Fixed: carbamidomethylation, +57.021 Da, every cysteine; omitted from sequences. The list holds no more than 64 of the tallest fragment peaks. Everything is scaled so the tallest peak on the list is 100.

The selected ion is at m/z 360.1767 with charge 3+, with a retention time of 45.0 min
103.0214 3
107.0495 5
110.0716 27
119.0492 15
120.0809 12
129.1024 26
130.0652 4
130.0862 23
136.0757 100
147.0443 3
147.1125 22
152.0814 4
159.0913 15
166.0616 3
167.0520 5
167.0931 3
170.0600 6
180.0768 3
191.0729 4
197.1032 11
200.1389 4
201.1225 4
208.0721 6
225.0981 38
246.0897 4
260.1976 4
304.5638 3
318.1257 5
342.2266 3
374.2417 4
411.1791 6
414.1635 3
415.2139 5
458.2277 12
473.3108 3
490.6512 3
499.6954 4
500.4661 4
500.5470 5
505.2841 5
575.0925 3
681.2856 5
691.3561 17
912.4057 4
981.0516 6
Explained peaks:
y1	147.1125
y2	260.1976
y3	374.2417
y4	505.2841
y5	691.3561
y7++	458.2277
y1-H2O	129.1024
y1-NH3	130.0862
int SH-CO	197.1032
int SH	225.0981
int MN	246.0897
int WM	318.1257
int SHW	411.1791
Imm-H	110.0716
Imm-Y	136.0757
Imm-W	159.0913
Match: YSHWMNIK 0.99
PTMs: none
Calculated mass: 1077.5066 Da
Mass error: +1.6 ppm
Bond coverage: 6 of 7
Source protein: UDP-glucuronosyltransferase 2B7 (UGT2B7, P16662)
Protein positions: 33-40
Protein's organism: Homo sapiens
Neutral mass: 1077.508 Da
Order not shown by the fragments: S2-H3

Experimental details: Taxon: Homo sapiens. Fragmented using HCD.